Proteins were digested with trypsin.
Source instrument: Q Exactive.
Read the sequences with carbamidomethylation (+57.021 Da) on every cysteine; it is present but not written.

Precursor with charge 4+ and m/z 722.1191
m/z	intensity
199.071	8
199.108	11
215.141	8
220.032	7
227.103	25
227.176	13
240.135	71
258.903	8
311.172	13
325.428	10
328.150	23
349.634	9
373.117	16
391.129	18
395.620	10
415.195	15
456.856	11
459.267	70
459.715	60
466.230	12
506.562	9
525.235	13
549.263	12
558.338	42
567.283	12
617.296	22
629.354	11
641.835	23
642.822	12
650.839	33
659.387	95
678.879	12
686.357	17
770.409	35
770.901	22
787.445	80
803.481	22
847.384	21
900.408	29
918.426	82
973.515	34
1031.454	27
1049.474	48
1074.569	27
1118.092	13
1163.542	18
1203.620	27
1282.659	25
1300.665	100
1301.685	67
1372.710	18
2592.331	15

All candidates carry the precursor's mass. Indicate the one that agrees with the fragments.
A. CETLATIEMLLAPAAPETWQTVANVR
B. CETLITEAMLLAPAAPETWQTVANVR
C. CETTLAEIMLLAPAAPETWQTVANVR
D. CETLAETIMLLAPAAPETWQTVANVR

Answer: B (CETLITEAMLLAPAAPETWQTVANVR). Matching the b and y ions to the spectrum gives 14 for A, 16 for B, 14 for C and 14 for D.

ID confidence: almost certain
What each peak is: 199.108 = int(PE-CO) | 215.141 = int(TL) | 227.103 = int(PE) | 227.176 = int(LI) | 240.135 = int(APA) | 311.172 = int(APAA) | 328.150 = int(PET) | 373.117 = b3-H2O | 391.129 = b3 | 459.267 = y4 | 466.230 = int(PAAPE) | 558.338 = y5 | 567.283 = int(PAAPET) | 617.296 = b5 | 641.835 = y11-H2O 2+ | 650.839 = y11 2+ | 659.387 = y6 | 686.357 = y12 2+ | 770.409 = y14 2+ | 787.445 = y7 | 847.384 = b7 | 900.408 = b8-H2O | 918.426 = b8 | 973.515 = y8 | 1031.454 = b9-H2O | 1049.474 = b9 | 1074.569 = y9 | 1203.620 = y10 | 1282.659 = y11-H2O | 1300.665 = y11